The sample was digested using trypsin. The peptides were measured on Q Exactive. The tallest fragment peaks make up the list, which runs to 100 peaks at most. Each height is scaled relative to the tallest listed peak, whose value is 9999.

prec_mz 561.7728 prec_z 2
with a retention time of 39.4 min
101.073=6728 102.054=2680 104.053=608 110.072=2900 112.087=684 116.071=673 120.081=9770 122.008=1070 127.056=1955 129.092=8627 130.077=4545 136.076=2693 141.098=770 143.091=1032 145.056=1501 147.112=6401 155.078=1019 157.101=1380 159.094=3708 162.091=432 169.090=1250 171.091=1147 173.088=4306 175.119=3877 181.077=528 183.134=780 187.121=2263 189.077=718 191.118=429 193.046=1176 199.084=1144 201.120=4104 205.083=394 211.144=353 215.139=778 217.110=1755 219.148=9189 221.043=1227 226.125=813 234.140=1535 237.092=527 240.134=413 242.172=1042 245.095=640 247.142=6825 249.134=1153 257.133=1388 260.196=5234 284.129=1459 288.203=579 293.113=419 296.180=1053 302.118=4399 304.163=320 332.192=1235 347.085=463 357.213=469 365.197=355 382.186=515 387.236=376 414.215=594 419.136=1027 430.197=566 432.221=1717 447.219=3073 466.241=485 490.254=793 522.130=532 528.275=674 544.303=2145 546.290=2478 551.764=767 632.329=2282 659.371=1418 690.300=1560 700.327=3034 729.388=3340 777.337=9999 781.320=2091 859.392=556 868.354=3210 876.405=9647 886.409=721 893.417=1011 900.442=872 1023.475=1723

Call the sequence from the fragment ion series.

The precursor sits at m/z 561.7728 with charge 2+, so the neutral mass is 1121.531 Da.

y ions in order from the C-terminus, measured from water plus a proton (19.018):
y1 175.119: +156.101 = R
y2 304.163: +129.044 = E
y? 432.221: +128.058 = tentatively Q, or A + G, order unknown
y? 690.300: +258.079 = maybe E + E
y? 777.337: +87.037 = S
y? 876.405: +99.068 = V
y? 1023.475: +147.070 = F
Taking the last y ion from MH+ leaves 99.06 = V

From these steps alone: VFVS[258.079][128.058]ER.

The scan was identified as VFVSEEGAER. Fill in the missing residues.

The gap of 258.079 is EE, calculated 258.085.
The gap of 128.058 is GA, calculated 128.059.
Peptide mass: 1121.535 Da (calculated).

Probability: 0.99
Peak assignments: 175.119 (y1), 304.163 (y2), 432.221 (y4), 690.300 (y6), 777.337 (y7), 876.405 (y8), 1023.475 (y9), 247.142 (b2), 414.215 (y4-H2O), 859.392 (y8-NH3), 430.197 (y8-NH3(2+)), 219.148 (a2), 102.054 (imm. E), 112.087 (imm. R-NH3), 120.081 (imm. F)
Looks chimeric with: AGQSC[+45.9877]AADDIK, 2+, precursor 562.74. Ions: 147.112 (y1), 260.196 (y2), 490.254 (y4), 632.329 (y6), 781.320 (y7), 868.354 (y8)